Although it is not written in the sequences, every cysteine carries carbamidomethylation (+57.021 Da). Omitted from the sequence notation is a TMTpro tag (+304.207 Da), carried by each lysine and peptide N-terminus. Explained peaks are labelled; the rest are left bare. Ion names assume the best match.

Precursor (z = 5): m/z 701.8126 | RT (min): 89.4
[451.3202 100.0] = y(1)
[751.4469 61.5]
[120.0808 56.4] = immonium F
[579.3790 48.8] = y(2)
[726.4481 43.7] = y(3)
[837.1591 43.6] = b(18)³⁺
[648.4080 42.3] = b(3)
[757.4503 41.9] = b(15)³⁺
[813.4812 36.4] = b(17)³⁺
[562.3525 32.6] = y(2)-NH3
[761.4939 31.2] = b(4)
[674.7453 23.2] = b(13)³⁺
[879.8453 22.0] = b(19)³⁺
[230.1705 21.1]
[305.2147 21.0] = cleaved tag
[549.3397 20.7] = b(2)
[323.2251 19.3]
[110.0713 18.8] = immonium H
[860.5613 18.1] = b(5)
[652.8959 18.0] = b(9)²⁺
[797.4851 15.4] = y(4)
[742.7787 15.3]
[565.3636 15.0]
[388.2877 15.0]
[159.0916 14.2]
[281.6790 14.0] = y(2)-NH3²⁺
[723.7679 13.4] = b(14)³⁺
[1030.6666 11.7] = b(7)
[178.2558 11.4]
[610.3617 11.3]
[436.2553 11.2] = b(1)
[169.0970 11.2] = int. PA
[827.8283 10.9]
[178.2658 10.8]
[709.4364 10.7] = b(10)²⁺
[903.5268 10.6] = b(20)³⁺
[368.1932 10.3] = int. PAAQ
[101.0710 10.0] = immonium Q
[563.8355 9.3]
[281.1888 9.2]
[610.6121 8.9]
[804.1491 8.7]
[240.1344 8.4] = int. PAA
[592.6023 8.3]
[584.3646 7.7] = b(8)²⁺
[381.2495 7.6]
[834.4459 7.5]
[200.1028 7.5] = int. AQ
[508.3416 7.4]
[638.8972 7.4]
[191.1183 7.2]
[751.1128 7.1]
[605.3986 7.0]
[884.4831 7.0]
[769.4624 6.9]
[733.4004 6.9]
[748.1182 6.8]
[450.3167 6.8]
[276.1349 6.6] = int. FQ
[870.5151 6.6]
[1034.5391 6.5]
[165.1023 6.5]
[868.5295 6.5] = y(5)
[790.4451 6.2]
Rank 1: MIVIVLGHHLGKDFTPAAQAAFQK
Estimated probability: 99%
Matched intensity: 68%
Bonds covered: 19 of 23
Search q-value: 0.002
Residues the ladder does not order: L6-G7, G11-D13, P16-A17

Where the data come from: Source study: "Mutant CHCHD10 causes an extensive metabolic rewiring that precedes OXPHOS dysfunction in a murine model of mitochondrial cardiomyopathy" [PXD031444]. organism=Mus musculus. The digest was prepared with trypsin. Note that the data were acquired on Orbitrap Fusion Lumos with HCD fragmentation.